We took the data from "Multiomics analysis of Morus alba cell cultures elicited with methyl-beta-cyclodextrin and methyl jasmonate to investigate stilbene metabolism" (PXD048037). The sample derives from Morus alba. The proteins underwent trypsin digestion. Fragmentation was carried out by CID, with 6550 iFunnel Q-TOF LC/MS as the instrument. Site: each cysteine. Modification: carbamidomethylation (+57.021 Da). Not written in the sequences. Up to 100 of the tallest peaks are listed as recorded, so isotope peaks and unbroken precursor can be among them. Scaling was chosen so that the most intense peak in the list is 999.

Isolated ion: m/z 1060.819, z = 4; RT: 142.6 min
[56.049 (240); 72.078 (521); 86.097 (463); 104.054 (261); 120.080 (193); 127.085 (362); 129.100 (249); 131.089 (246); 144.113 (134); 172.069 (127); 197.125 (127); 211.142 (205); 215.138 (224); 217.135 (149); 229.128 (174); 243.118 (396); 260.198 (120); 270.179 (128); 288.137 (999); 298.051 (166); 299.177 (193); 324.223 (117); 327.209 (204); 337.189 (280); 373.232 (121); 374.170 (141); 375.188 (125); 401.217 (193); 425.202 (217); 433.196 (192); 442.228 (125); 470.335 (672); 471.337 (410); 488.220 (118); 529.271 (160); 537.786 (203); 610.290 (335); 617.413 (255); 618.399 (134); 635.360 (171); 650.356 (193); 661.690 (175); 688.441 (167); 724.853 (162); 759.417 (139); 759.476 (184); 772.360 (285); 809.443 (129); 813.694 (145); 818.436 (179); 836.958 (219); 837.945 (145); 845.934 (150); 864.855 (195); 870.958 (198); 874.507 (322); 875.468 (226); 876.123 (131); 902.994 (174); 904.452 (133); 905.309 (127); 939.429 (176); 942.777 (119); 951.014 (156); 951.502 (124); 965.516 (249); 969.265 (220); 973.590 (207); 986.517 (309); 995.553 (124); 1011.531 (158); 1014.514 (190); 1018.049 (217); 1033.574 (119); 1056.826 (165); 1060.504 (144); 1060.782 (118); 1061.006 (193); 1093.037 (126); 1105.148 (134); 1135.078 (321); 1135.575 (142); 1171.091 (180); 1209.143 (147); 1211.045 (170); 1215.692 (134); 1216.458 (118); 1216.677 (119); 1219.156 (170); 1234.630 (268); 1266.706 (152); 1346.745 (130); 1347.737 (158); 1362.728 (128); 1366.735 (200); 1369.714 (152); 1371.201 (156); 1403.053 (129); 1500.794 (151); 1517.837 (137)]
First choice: GVMLGADQPVILHMLDIPPAAEALNGVK(carb)MELVDAAFPLLK
Chance of being right: 0.40
Also possible: something unlisted (0.60)
Marked peaks: 260.198 -> y2, 470.335 -> y4, 617.413 -> y5, 688.441 -> y6, 759.476 -> y7, 874.507 -> y8, 973.590 -> y9, 1215.692 -> y11, 1346.745 -> y12, 1517.837 -> y13, 759.417 -> y13(2+), 1219.156 -> y23(2+), 288.137 -> b3, 401.217 -> b4, 529.271 -> b6, 772.360 -> b8, 845.934 -> b16(2+), 951.014 -> b18(2+), 1135.078 -> b22(2+), 965.516 -> b28(3+), 1500.794 -> y13-NH3, 1266.706 -> y24-H2O(2+), 129.100 -> a2, 337.189 -> internal PPAA, 72.078 -> imm. V, 86.097 -> imm. L/I, 104.054 -> imm. M, 120.080 -> imm. F, 471.337 -> y4 13C, 1135.575 -> b22(2+) 13C, 1347.737 -> y12 13C